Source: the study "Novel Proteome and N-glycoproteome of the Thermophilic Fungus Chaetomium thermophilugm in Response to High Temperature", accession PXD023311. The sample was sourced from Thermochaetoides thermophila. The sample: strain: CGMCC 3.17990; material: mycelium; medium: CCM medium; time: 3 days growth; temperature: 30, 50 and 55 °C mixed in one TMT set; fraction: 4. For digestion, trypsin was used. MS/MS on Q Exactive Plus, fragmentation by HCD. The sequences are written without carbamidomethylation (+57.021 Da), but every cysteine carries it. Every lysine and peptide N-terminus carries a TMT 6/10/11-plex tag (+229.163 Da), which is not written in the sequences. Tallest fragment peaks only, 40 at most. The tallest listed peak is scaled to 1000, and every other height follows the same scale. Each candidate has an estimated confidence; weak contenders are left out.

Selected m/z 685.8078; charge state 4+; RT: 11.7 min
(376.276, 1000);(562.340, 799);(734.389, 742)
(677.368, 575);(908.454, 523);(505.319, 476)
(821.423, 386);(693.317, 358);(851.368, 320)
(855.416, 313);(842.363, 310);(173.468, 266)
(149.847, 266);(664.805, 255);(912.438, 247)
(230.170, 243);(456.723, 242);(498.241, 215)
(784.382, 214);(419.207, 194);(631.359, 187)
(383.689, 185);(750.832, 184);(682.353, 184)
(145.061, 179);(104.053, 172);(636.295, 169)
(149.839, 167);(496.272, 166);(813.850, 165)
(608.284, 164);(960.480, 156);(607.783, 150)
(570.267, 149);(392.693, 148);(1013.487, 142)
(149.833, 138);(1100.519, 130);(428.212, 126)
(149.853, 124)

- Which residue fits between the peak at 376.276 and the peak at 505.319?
  A difference of 129.043 is observed; it matches glutamate (E), residue mass 129.043.

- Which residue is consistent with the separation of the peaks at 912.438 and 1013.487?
  The interval measures 101.049 and matches threonine (T), residue mass 101.048.

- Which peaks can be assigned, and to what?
  376.276  y1 +K
505.319  y2 +E
562.340  y3 +G
677.368  y4 +N[+0.9840]
734.389  y5 +G
821.423  y6 +S
908.454  y7 +S
496.272  b2 +EH
784.382  b6
392.693  b6++
855.416  b7 +A
428.212  b7++
912.438  b8 +G
456.723  b8++
1013.487  b9 +T
1100.519  b10 +S
607.783  b12++ +GG
636.295  b13++ +G
664.805  b14++ +G
693.317  b15++ +G
750.832  b16++ +N[+0.9840]
851.368  b19++ +GSG
383.689  b6-H2O++
419.207  b7-H2O++
498.241  b9-H2O++
570.267  b11-H2O++
813.850  b18-H2O++
842.363  b19-H2O++
145.061  internal SG
104.053  imm. M
230.170  intact tag
608.284  b12++ 13C

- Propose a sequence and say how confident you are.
  EHSGGSAGTSGGGGGN[+0.9840]GSGMSSGN[+0.9840]GEK
Est. probability: 0.98

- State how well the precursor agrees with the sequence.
  Error -0.8 ppm vs. calculated m/z 685.8084.

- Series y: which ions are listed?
  y1, y2, y3, y4, y5, y6 and y7.

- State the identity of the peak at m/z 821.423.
  At m/z 821.423: y6, corresponding to the last 6 residues (SGNGEK), charge 1+.